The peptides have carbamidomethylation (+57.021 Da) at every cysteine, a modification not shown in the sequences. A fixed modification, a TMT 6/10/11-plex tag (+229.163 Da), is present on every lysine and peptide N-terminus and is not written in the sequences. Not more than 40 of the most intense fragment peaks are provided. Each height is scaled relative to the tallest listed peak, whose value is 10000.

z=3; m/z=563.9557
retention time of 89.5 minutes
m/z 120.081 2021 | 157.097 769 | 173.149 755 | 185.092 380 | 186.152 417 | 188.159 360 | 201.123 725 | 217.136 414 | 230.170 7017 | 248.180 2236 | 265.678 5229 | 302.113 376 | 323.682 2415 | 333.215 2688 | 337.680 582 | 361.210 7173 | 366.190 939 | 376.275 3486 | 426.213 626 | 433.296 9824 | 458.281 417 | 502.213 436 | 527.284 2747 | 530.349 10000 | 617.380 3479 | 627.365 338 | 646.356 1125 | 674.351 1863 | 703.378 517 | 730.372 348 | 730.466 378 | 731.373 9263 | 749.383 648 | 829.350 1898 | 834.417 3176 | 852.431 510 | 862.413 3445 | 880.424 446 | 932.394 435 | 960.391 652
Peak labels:
m/z 376.275: y1
m/z 433.296: y2
m/z 530.349: y3
m/z 265.678: y3++
m/z 617.380: y4
m/z 730.466: y5
m/z 361.210: b1
m/z 829.350: b5
m/z 960.391: b6
m/z 527.284: b3-H3PO4
m/z 674.351: b4-H3PO4
m/z 731.373: b5-H3PO4
m/z 862.413: b6-H3PO4
m/z 333.215: a1
m/z 932.394: a6
m/z 157.097: internal SP-CO
m/z 185.092: internal SP
m/z 201.123: internal LS
m/z 120.081: immonium F
m/z 230.170: intact tag
Peptide: MPS(ph)FGMLSPGK [0.99]
Mods: phosphorylation on S3
Molecular formula: C67[13C]8H123N14[15N]2O21PS2
Precursor mass error: +0.9 ppm
Intensity explained: 81%
Bond coverage: 7 of 10
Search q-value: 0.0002
Protein match: Protein AHNAK2 (AHNAK2, Q8IVF2)
Residues: 4470-4480
Taxon: Homo sapiens
Neutral mass: 1688.845 Da
Order not fixed by the main ion series: P2-G5

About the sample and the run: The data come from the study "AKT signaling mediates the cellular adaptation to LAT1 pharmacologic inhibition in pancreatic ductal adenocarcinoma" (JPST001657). Sample source (organism): Homo sapiens. The study asks how pancreatic cancer cells adapt to pharmacologic inhibition of the amino acid transporter LAT1. MIA PaCa-2 cells were treated with the LAT1 inhibitor JPH203, and a second experiment combined it with the AKT inhibitor MK-2206. Each experiment is one TMT-multiplexed set: the phosphoproteomics set was enriched by IMAC and run as several fractions, and the combination set was run as two runs. Digested with trypsin. The mass spectrometer was Q Exactive.